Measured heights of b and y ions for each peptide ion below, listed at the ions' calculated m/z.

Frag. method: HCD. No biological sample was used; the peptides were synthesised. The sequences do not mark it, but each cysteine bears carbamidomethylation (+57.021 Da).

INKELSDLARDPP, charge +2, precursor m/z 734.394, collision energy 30
-----
228.134(30.15) b2
356.229(20.63) b3
485.272(53.96) b4
555.289(14.28) y5
598.356(25.39) b5
620.830(100.00) y11++
668.373(61.91) y6
677.852(55.57) y12++
783.400(26.98) y7
800.415(11.11) b7
870.432(80.96) y8
983.516(95.21) y9
1112.558(95.21) y10
1240.653(26.98) y11
-----

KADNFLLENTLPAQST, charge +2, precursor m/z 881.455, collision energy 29
-----
120.066(4.00) y1
207.098(4.00) y2
315.166(2.00) b3
335.156(13.00) y3
406.193(3.00) y4
429.209(1.00) b4
503.246(100.00) y5
573.793(7.00) b10++
576.278(4.00) b5
616.330(5.00) y6
689.362(10.00) b6
802.446(14.00) b7
931.488(9.00) b8
1045.531(4.00) b9
1146.579(12.00) b10
1259.663(45.00) b11
1427.753(4.00) b13
1555.812(1.00) b14
-----

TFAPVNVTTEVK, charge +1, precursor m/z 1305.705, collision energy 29
-----
246.181(6.00) y2
249.123(4.00) b2
320.160(11.00) b3
375.224(4.00) y3
417.213(5.00) b4
476.271(23.00) y4
516.282(9.00) b5
577.319(66.99) y5
630.325(17.00) b6
676.388(26.00) y6
729.393(60.99) b7
790.430(50.00) y7
830.441(13.00) b8
889.499(4.00) y8
931.488(8.00) b9
986.552(100.00) y9
1057.589(37.99) y10
1060.531(26.00) b10
1159.599(18.01) b11
1204.657(4.00) y11
-----

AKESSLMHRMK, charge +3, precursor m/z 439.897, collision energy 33
-----
147.113(32.01) y1
200.139(20.00) b2
278.153(9.00) y2
286.160(18.99) y4++
329.182(7.00) b3
351.681(21.00) y5++
408.223(14.00) y6++
416.214(18.99) b4
434.254(32.01) y3
451.739(23.00) y7++
495.255(52.98) y8++
503.246(6.00) b5
520.769(4.00) b9++
559.776(100.00) y9++
571.313(99.02) y4
616.330(7.00) b6
623.823(17.00) y10++
702.354(66.99) y5
815.438(15.00) y6
902.470(14.00) y7
989.502(12.00) y8
1118.545(2.00) y9
-----

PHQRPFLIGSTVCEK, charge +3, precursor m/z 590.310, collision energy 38
-----
147.113(58.01) y1
235.119(100.00) b2
260.143(8.00) b4++
276.155(23.00) y2
363.178(3.00) b3
382.204(37.01) b6++
436.186(85.99) y3
438.746(32.01) b7++
495.288(9.00) b8++
519.279(21.00) b4
523.798(15.00) b9++
535.254(21.00) y4
567.314(8.00) b10++
636.302(14.00) y5
723.334(11.00) y6
763.400(22.00) b6
767.906(16.00) y13++
780.356(64.99) y7
836.435(14.00) y14++
876.484(31.01) b7
893.440(15.00) y8
1250.645(4.00) y11
-----

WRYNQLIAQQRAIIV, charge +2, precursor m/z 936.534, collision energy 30
-----
231.170(39.99) y2
343.188(60.01) b2
506.251(21.34) b3
620.294(21.34) b4
651.341(24.00) b10++
729.392(87.99) b11++
748.353(17.33) b5
764.910(24.00) b12++
821.452(49.34) b13++
827.510(29.32) y7
843.494(26.66) y14++
861.437(58.64) b6
877.994(54.69) b14++
898.547(100.00) y8
-----

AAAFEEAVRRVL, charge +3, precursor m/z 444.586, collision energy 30
-----
132.102(2.00) y1
143.081(18.01) b2
214.119(3.00) b3
231.170(4.00) y2
357.243(4.00) y6++
421.764(7.00) y7++
486.285(17.00) y8++
559.819(39.99) y9++
595.338(100.00) y10++
630.857(26.00) y11++
-----